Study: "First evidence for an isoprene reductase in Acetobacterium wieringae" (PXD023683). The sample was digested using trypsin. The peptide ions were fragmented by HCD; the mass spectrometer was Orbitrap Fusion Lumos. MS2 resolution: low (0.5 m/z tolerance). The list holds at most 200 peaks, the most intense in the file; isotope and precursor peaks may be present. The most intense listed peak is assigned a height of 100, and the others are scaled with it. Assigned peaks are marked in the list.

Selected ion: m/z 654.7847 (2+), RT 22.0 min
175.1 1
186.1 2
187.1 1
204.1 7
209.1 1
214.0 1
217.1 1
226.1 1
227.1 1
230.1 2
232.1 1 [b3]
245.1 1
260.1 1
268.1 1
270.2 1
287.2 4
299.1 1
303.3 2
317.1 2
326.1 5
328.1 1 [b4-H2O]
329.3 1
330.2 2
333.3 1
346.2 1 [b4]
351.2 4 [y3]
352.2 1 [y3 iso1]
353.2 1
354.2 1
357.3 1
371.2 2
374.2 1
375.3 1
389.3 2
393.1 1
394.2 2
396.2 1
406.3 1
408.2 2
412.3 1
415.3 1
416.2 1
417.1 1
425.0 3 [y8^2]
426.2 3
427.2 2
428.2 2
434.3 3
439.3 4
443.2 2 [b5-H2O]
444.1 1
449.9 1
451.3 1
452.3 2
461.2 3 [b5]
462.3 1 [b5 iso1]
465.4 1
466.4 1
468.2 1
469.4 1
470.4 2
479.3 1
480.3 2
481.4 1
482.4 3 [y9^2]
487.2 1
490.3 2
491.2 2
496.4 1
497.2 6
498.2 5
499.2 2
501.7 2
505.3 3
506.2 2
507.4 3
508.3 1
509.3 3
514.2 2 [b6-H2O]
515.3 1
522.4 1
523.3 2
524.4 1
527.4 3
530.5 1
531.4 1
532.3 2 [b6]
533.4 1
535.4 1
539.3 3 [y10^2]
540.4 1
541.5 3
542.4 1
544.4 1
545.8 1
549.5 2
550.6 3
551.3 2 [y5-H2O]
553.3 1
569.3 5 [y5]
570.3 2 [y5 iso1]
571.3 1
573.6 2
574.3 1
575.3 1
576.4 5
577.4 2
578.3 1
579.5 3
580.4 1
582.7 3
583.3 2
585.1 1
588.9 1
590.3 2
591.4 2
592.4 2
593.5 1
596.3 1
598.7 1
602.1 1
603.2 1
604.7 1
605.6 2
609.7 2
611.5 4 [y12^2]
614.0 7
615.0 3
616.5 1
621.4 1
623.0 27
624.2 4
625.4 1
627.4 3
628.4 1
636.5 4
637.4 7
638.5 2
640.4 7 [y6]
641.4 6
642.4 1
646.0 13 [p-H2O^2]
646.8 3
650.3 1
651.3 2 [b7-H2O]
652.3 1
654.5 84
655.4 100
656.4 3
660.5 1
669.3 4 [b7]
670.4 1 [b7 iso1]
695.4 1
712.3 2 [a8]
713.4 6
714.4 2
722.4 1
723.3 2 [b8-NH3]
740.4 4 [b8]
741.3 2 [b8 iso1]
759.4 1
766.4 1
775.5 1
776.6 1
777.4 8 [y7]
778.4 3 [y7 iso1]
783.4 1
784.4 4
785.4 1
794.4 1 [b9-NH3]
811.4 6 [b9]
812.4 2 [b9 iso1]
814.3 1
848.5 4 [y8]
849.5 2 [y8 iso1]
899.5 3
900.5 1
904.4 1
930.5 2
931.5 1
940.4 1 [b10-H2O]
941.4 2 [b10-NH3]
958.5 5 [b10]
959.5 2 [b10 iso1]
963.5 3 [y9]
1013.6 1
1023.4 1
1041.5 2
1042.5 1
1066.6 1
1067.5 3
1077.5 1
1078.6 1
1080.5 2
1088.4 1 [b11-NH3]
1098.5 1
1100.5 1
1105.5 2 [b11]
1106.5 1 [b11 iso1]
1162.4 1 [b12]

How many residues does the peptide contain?
It contains 13 residues.

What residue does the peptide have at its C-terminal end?
K = lysine.

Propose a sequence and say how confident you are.
1) SGSNDAHAAFM(ox)GK [99%]

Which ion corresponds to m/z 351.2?
The signal at m/z 351.2 is annotated y3: the last 3 residues (MGK), charge 1+.

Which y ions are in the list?
y3, y5, y6, y7, y8, y9, y10 and y12.

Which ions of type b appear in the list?
b3, b4, b5, b6, b7, b8, b9, b10, b11 and b12.